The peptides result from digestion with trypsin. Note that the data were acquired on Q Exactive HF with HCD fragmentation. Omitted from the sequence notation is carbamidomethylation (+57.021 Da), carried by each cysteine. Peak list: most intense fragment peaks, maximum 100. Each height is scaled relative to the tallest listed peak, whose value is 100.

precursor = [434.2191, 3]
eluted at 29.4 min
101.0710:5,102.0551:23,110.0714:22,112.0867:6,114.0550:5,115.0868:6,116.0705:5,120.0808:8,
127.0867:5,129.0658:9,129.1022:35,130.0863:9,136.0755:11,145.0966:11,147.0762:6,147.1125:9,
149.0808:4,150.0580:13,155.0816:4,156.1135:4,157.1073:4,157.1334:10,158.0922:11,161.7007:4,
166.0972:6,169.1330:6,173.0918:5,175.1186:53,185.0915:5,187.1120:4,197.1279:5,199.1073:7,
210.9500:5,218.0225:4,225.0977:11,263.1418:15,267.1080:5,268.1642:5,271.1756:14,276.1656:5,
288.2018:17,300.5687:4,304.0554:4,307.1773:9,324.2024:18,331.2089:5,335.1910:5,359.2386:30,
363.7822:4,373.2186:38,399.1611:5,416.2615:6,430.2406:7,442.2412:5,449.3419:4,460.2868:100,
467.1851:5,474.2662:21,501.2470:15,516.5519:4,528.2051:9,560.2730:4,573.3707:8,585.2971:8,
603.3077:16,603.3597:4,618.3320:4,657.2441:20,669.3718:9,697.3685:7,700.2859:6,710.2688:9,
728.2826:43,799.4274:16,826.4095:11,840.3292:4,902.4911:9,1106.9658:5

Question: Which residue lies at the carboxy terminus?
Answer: Arginine, symbol R.

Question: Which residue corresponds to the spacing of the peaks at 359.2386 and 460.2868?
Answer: A gap of 101.0482 fits threonine (T), residue mass 101.0477.

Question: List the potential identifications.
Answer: SSSHEEAITALR (confidence 99%)

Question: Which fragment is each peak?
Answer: 460.2868 y4; 175.1186 y1; 728.2826 b7; 359.2386 y3; 102.0551 immonium E; 110.0714 immonium H; 657.2441 b6; 288.2018 y2; 271.1756 y2-17; 158.0922 y1-17; 225.0977 internal-SH; 145.0966 internal-TA-28; 710.2688 b7-18; 902.4911 y8; 528.2051 b5; 573.3707 y5; 147.0762 a2; 112.0867 immonium R-17; 700.2859 a7; 173.0918 internal-TA; 399.1611 b4; 267.1080 internal-HE; 467.1851 internal-HEEA; 157.1073 y1-18; 155.0816 internal-TA-18

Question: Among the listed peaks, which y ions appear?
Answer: y1, y2, y3, y4, y5 and y8.